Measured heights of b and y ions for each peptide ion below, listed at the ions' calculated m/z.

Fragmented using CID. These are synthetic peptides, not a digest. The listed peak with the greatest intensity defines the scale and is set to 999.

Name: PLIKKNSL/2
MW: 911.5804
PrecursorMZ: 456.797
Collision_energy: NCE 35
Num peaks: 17
211.144 523 b2
219.134 58 y2
226.665 35 b4++
295.187 35 y5++
324.228 151 b3
333.177 325 y3
347.734 128 b6++
351.729 93 y6++
391.250 743 b7++
408.271 267 y7++
461.272 58 y4
580.418 70 b5
589.367 418 y5
694.461 46 b6
702.451 999 y6
781.493 46 b7
815.535 128 y7

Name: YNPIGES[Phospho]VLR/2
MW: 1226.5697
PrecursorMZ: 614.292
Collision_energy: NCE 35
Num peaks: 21
175.119 20 y1
278.114 300 b2
288.203 40 y2
342.160 10 y5++
370.671 10 y6++
375.166 30 b3
387.271 30 y3
427.213 100 y7++
475.739 999 y8++
488.250 80 b4
532.760 70 y9++
545.272 50 b5
554.270 110 y4
674.314 60 b6
683.312 30 y5
740.334 290 y6
841.313 10 b7
853.418 70 y7
940.381 10 b8
950.471 689 y8
1053.465 20 b9

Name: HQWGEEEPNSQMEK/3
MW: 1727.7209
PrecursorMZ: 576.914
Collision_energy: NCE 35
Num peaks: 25
276.155 20 y2
319.638 20 b5++
384.159 60 b6++
407.196 30 y3
417.195 999 y7++
448.680 290 b7++
452.204 70 b3
481.716 60 y8++
497.207 20 b8++
509.226 40 b4
535.254 20 y4
546.237 40 y9++
554.228 60 b9++
597.744 20 b10++
622.286 50 y5
638.268 140 b5
639.269 50 y11++
661.773 40 b11++
727.294 50 b12++
736.329 40 y6
767.311 130 b6
791.815 150 b13++
833.382 430 y7
896.353 420 b7
962.425 30 y8

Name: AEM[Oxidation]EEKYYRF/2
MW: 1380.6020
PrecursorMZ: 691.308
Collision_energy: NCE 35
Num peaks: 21
201.087 10 b2
322.187 120 y2
348.122 50 b3
388.708 10 y5++
449.187 10 b7++
453.229 30 y6++
477.165 100 b4
485.251 260 y3
517.751 80 y7++
591.268 999 y8++
606.208 100 b5
608.769 400 b9++
648.314 579 y4
655.790 110 y9++
734.303 20 b6
776.409 430 y5
897.366 80 b7
905.452 300 y6
1034.494 190 y7
1060.429 50 b8
1181.530 50 y8

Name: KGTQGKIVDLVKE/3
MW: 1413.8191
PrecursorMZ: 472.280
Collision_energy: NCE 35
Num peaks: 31
148.060 90 y1
186.124 50 b2
244.658 40 y4++
276.155 230 y2
287.171 20 b3
300.677 30 b6++
302.171 40 y5++
351.705 40 y6++
357.219 190 b7++
375.224 120 y3
406.753 280 b8++
408.247 130 y7++
415.230 150 b4
464.267 160 b9++
488.308 200 y4
500.806 40 y9++
520.809 150 b10++
564.835 40 y10++
570.343 400 b11++
600.346 310 b6
603.335 440 y5
615.359 160 y11++
634.390 579 b12++
643.869 999 y12++
702.403 280 y6
713.430 80 b7
812.499 70 b8
815.487 100 y7
927.526 30 b9
1040.610 30 b10
1139.678 90 b11

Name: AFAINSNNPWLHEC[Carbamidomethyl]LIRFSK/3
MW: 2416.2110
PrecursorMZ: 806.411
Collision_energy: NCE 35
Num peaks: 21
290.150 80 b3
403.234 30 b4
517.277 10 b5
537.314 20 y4
595.311 30 y9++
651.853 20 y10++
718.352 20 b7
744.893 20 y11++
763.482 30 y6
793.419 110 y12++
832.395 10 b8
850.440 70 y13++
907.462 160 y14++
923.513 10 y7
950.978 320 y15++
1007.999 999 y16++
1019.010 10 b17++
1064.542 350 y17++
1092.544 40 b18++
1100.060 370 y18++
1136.060 10 b19++

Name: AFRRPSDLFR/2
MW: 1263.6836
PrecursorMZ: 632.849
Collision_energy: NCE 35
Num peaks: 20
314.688 19 b5++
319.169 38 y5++
322.187 75 y2
358.204 38 b6++
367.695 38 y6++
375.214 113 b3
415.717 302 b7++
435.271 999 y3
445.746 75 y7++
472.259 94 b8++
523.796 75 y8++
531.315 207 b4
545.793 226 b9++
550.298 94 y4
597.331 94 y9++
715.400 38 b6
734.383 302 y6
830.427 528 b7
890.484 75 y7
1090.579 170 b9

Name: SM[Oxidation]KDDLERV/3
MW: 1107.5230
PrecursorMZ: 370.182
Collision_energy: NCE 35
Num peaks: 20
118.086 31 y1
202.119 10 y3++
235.075 52 b2
239.602 31 b4++
258.661 156 y4++
274.187 146 y2
297.115 406 b5++
316.174 31 y5++
353.657 302 b6++
363.170 31 b3
403.230 999 y3
418.179 31 b7++
437.735 385 y7++
478.197 52 b4
496.229 104 b8++
511.253 208 y8++
516.314 281 y4
593.224 146 b5
631.341 21 y5
746.368 10 y6

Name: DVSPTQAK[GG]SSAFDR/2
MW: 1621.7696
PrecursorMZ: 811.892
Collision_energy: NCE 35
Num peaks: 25
290.146 20 y2
437.214 50 y3
500.235 10 b5
508.251 40 y4
562.278 10 y9++
595.283 80 y5
612.802 30 y10++
628.294 20 b6
661.328 999 y11++
682.315 230 y6
699.331 30 b7
704.844 669 y12++
754.379 70 y13++
924.453 150 y7
941.469 70 b8
995.490 150 y8
1028.501 20 b9
1115.533 10 b10
1123.549 50 y9
1186.570 10 b11
1224.597 20 y10
1321.650 60 y11
1333.638 10 b12
1408.682 10 y12
1448.665 20 b13

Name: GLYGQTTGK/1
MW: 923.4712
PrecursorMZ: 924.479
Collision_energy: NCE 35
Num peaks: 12
305.182 120 y3
334.176 40 b3
391.198 50 b4
406.230 509 y4
519.256 60 b5
534.288 100 y5
591.310 739 y6
620.304 160 b6
721.352 150 b7
754.373 999 y7
778.373 130 b8
867.457 40 y8

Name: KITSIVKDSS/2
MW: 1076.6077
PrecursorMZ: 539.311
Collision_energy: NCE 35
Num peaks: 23
193.082 20 y2
242.186 100 b2
268.140 10 y5++
272.179 70 b5++
308.109 30 y3
324.682 30 y6++
343.234 80 b3
385.760 20 b7++
418.722 40 y8++
430.266 529 b4
436.204 300 y4
443.274 240 b8++
475.264 20 y9++
486.790 320 b9++
543.350 60 b5
642.419 270 b6
648.356 90 y6
735.388 250 y7
770.513 150 b7
836.436 999 y8
885.540 90 b8
949.520 390 y9
972.572 20 b9

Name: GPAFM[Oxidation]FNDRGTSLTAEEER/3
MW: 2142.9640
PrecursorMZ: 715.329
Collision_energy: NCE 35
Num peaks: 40
226.119 40 b3
304.162 50 y2
317.146 10 y5++
373.187 50 b4
424.211 10 y7++
433.204 60 y3
518.251 10 y9++
520.222 50 b5
526.735 40 b9++
546.762 10 y10++
555.245 40 b10++
562.247 90 y4
605.769 100 b11++
624.813 80 y11++
633.284 220 y5
649.285 150 b12++
667.291 110 b6
682.326 130 y12++
705.827 999 b13++
734.332 270 y6
739.348 150 y13++
756.351 90 b14++
781.334 30 b7
791.870 70 b15++
812.882 490 y14++
847.416 150 y7
856.391 120 b16++
886.399 500 y15++
896.361 30 b8
920.912 80 b17++
934.448 130 y8
959.934 330 y16++
985.433 90 b18++
995.452 340 y17++
1035.495 20 y9
1043.979 10 y18++
1052.462 20 b9
1092.517 20 y10
1210.531 10 b11
1297.563 20 b12

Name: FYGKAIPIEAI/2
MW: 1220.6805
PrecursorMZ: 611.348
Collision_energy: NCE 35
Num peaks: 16
203.139 40 y2
311.139 30 b2
332.182 30 y3
340.692 70 b6++
445.760 20 b8++
496.255 40 b4
510.282 120 b9++
542.318 969 y5
545.800 509 b10++
567.293 30 b5
655.403 20 y6
680.377 999 b6
890.513 100 b8
911.556 90 y9
1019.556 150 b9
1090.593 60 b10

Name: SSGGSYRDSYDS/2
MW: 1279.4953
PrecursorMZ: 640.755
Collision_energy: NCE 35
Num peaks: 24
221.077 110 y2
289.114 20 b4
376.146 20 b5
384.140 40 y3
449.188 10 b9++
453.185 20 y7++
471.172 20 y4
525.212 20 y9++
530.720 50 b10++
539.210 30 b6
553.723 160 y10++
586.199 70 y5
588.234 999 b11++
597.239 70 y11++
695.311 80 b7
742.300 90 y6
810.338 60 b8
897.370 150 b9
905.364 130 y7
992.396 50 y8
1049.417 40 y9
1060.433 430 b10
1106.438 100 y10
1175.460 20 b11